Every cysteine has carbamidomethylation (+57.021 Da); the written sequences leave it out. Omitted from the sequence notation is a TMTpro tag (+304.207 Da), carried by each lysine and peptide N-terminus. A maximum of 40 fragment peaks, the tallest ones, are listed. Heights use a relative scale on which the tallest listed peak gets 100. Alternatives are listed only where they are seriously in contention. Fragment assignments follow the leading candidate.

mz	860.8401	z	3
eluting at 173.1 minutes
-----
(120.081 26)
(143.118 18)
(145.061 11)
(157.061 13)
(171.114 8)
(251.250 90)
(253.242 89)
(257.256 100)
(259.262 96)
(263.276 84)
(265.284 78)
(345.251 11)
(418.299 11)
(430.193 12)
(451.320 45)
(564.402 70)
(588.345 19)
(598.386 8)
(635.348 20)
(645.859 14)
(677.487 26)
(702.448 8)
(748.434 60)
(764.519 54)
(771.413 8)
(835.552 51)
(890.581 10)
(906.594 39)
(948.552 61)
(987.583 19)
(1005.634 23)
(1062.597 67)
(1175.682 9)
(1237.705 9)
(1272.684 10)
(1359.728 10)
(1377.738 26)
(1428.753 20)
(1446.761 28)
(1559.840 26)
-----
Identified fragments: imm(F) (120.08); b4 (702.45); y8 (890.58)
Putative IDs:
#1 NLAVEQLALSAEFPVPLPVLR (about even, 60%)
#2 CKLCGRGFVSSGVLK (less likely, 15%)
Probable second peptide in the scan: IGCLLSGGLDSSLVAASLLK/3 at m/z 861.50, with y1 (451.32); y2 (564.40); b3 (635.35); y3 (677.49); b4 (748.43); y4 (764.52); y5 (835.55); y6 (906.59); b6 (948.55); b8 (1062.60); b9 (1175.68); b11 (1377.74)

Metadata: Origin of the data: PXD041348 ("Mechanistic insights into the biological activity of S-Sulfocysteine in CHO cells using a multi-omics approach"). The biological material was derived from Cricetulus griseus. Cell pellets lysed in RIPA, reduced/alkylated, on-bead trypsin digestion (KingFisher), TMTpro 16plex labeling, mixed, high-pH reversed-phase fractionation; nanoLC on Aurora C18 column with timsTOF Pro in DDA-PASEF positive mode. Proteins were digested with trypsin. Source instrument: timsTOF Pro.